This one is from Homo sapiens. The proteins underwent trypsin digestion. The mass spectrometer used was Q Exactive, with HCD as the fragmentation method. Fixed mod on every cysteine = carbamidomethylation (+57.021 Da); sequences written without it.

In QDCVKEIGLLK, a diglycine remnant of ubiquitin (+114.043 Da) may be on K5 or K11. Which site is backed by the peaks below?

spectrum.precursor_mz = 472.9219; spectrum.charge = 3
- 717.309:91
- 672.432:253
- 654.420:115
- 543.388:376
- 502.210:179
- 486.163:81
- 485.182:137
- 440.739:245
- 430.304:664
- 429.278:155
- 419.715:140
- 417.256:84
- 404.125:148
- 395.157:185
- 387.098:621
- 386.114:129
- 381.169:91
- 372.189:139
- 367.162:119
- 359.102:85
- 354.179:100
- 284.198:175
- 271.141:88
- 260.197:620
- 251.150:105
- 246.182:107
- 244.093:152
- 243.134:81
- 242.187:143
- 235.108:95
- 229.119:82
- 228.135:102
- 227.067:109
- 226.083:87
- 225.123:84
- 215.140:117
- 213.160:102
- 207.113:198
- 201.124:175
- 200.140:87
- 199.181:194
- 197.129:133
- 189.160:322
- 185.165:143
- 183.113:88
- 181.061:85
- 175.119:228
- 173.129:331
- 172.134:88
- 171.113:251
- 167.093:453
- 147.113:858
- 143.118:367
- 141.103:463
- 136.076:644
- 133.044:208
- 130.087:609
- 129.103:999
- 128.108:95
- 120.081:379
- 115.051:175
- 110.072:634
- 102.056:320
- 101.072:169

Modification site K5, peptide QDCVK[GG]EIGLLK. The modification must be on K5, not on K11, to fit y1 at 147.113, y2 at 260.197 and y4 at 430.304.

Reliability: 0.99
Interpreted peaks: 129.10 = y1-H2O, 147.11 = y1, 430.30 = y4, 387.10 = b3-NH3, 260.20 = y2, 130.09 = y1-NH3, 543.39 = y5, 102.06 = imm. E, 672.43 = y6, 133.04 = imm. C(cam), 284.20 = internal-IGL, 101.07 = a1, 244.09 = b2, 404.13 = b3, 242.19 = y2-H2O, 485.18 = b4-H2O, 386.11 = b3-H2O, 654.42 = y6-H2O, 227.07 = b2-NH3, 226.08 = b2-H2O, 486.16 = b4-NH3